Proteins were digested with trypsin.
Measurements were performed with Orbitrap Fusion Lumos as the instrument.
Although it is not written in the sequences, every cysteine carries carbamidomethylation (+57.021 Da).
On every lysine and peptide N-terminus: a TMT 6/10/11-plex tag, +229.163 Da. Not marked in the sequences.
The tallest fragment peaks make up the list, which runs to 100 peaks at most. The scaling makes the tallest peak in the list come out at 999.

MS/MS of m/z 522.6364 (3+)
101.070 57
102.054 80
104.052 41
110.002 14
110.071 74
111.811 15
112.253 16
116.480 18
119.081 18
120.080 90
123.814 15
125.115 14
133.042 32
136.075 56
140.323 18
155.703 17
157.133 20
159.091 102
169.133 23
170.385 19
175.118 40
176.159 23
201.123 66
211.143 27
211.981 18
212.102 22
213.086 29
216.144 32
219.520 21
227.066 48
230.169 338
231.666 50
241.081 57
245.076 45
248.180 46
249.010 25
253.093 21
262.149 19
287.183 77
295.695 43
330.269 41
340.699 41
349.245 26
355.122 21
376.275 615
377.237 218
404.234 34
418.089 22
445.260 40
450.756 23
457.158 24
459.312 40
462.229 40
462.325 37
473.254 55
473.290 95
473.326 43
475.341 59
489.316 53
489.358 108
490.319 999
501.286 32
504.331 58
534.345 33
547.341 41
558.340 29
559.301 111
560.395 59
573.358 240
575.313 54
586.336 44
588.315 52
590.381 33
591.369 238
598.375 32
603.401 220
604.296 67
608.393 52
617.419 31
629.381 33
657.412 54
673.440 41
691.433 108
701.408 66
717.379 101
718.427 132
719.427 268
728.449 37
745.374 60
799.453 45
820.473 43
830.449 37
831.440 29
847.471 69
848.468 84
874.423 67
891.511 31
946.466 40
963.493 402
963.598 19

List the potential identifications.
FITQEDLNK
Certainty: 99%

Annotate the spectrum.
mz,ion
101.070,imm. Q
102.054,imm. E
120.080,imm. F
227.066,int. ED-H2O
230.169,intact tag
245.076,int. ED
349.245,a1
376.275,y1
377.237,b1
462.325,a2
473.290,y2-NH3
490.319,b2
573.358,b3-H2O
591.369,b3
603.401,y3
691.433,a4
718.427,y4
719.427,b4
820.473,a5
831.440,b5-NH3
847.471,y5
848.468,b5
946.466,b6-NH3
963.493,b6

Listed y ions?
y1, y3, y4 and y5.

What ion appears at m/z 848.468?
The peak at m/z 848.468 comes from b5, that is, the first 5 residues (FITQE), charge 1+.

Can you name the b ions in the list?
b1, b2, b3, b4, b5 and b6.